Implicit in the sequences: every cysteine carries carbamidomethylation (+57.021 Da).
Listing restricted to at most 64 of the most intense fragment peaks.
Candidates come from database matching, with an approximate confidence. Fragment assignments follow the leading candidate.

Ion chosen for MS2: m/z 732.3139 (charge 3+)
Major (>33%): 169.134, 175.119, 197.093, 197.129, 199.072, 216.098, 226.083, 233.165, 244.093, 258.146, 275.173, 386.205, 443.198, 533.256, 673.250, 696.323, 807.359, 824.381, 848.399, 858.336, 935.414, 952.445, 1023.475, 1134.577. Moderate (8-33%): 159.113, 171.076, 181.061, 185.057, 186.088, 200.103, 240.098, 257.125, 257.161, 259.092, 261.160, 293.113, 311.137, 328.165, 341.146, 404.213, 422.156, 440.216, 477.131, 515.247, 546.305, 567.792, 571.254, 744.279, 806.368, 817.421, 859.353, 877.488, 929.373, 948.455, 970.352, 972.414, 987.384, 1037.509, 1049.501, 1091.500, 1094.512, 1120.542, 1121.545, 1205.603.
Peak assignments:
y2 275.173
y3 404.213
y4 533.256
y5 696.323
y6 824.381
y7 952.445
y8 1023.475
y9 1094.512
b2 244.093
b3 341.146
b4 440.216
b5 571.254
b9 987.384
y2-18 257.161
y2-17 258.146
y3-18 386.205
y4-18 515.247
y6-18 806.368
y6-17 807.359
y7-17 935.414
b2-18 226.083
b9-17 970.352
a2 216.098
int. PV-28 169.134
int. AN 186.088
int. PV 197.129
int. AQ 200.103
int. QQ 257.125
int. EE 259.092
int. YE 293.113
int. YEE 422.156
int. PVMD 443.198
int. MDDD 477.131
int. PVMDDD 673.250
Best hit: NEPVMDDDANAAQQYEEQK - very strong
Formula: C89H135N25O38S
Monoisotopic mass: 2193.9121 Da
Intensity explained: 63%
Bond coverage: 13 of 18
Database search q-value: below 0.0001
Residues whose order the peaks leave open: N1-E2, D6-A9, Q18-K19

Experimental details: Protease: trypsin. The fragmentation method was HCD.